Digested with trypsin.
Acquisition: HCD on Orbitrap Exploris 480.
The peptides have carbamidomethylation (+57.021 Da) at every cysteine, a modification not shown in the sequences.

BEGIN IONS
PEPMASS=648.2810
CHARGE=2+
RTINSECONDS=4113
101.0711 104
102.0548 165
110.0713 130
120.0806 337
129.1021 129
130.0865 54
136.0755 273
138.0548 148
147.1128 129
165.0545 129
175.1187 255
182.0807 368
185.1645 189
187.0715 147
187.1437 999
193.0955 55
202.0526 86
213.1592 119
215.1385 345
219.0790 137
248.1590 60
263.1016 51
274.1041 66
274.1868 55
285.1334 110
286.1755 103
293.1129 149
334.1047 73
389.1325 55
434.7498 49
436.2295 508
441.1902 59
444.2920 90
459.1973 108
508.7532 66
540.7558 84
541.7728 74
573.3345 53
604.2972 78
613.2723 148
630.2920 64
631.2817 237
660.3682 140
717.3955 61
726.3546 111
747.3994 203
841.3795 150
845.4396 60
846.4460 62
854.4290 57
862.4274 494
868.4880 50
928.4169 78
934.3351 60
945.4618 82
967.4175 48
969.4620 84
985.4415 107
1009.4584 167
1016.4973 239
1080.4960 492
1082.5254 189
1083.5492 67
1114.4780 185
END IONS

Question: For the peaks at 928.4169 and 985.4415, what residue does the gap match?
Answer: The step is 57.0246; glycine (G) has residue mass 57.0215 and matches it.

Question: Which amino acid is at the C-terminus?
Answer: Tyrosine, symbol Y.

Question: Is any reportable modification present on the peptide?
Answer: No modification to report.

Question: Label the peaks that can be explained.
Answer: 102.0548 -> immonium E | 110.0713 -> immonium H | 120.0806 -> immonium F | 136.0755 -> immonium Y | 182.0807 -> y(1) | 274.1041 -> internal SGE | 285.1334 -> b(2) | 293.1129 -> y(2)-H2O | 389.1325 -> internal DSGE | 441.1902 -> b(4)-H2O | 459.1973 -> b(4) | 613.2723 -> b(6) | 726.3546 -> b(7) | 841.3795 -> b(8) | 928.4169 -> b(9) | 967.4175 -> b(10)-H2O | 985.4415 -> b(10) | 1114.4780 -> b(11)

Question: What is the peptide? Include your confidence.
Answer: {"HFSSPGLDSGEY": "99%"}

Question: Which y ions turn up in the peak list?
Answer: y1.

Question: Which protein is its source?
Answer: DUF3572 family protein (RL1728, Q1MII7, Rhizobium johnstonii), residues 91 to 102 (not unique: other genes encoding it, 11).

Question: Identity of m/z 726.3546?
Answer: The annotation at m/z 726.3546 is b(7), which stands for the first 7 residues (HFSSPGL), charge 1+.